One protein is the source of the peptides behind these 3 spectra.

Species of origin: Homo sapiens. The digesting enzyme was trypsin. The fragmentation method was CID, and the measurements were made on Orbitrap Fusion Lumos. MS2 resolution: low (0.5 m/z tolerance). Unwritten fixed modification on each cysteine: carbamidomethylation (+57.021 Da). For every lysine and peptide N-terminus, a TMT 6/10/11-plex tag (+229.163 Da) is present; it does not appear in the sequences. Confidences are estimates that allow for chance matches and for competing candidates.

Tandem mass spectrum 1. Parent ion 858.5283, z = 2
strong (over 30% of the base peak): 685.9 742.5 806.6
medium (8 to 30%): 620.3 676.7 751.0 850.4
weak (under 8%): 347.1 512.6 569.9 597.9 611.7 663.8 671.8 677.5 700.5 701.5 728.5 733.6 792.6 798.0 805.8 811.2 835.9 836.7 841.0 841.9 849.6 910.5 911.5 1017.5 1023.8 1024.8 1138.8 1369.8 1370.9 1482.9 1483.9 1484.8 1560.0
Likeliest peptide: LKPLLNTMIQS
How sure: 99%
Fragment annotation:
806.6 → y7
700.5 → b2
1023.8 → b5
512.6 → b5(2+)
620.3 → b7(2+)
685.9 → b8(2+)
1482.9 → b9
676.7 → b8-H2O(2+) or y6-NH3

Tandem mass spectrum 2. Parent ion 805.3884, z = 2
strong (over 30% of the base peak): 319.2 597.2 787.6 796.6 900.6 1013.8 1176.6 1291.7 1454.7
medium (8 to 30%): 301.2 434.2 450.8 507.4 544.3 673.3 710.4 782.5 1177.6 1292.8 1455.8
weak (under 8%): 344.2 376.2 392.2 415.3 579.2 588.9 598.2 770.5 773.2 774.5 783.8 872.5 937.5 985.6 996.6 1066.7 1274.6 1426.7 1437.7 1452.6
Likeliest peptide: NAEENLIYDYH
How sure: 99%
Fragment annotation:
319.2 → y2
434.2 → y3
597.2 → y4
710.4 → y5
937.5 → y7
1066.7 → y8
344.2 → b1
415.3 → b2
544.3 → b3
673.3 → b4
787.6 → b5
900.6 → b6
1013.8 → b7
1176.6 → b8
1291.7 → b9
1454.7 → b10
301.2 → y2-H2O
579.2 → y4-H2O
770.5 → b5-NH3
996.6 → b7-NH3
1274.6 → b9-NH3
1437.7 → b10-NH3
872.5 → a6
985.6 → a7
1426.7 → a10
796.6 → p-H2O(2+)
1177.6 → b8 M+1
1292.8 → b9 M+1
1455.8 → b10 M+1

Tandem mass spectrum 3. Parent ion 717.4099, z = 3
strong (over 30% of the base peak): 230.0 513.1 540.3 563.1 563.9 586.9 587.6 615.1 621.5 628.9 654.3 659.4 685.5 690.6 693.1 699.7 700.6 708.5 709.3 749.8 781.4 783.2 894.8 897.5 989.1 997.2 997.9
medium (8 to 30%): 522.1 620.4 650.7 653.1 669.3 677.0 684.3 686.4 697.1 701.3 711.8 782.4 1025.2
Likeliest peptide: KPLLNTMIQSNYNR
How sure: 99%
Fragment annotation:
653.1 → y5
781.4 → y6
563.9 → y9(2+)
587.6 → b1
684.3 → b2
628.9 → b7(2+)
685.5 → b8(2+)
749.8 → b9(2+)
513.1 → b5(2+) or y8(2+)
711.8 → p-H2O(3+)

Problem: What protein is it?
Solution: Transcobalamin-1 (TCN1, P20061).

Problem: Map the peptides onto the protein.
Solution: LKPLLNTMIQS (36-46), KPLLNTMIQSNYNR (37-50), NAEENLIYDYH (107-117).

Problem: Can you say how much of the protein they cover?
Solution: 6%, that is 26 of 433 residues.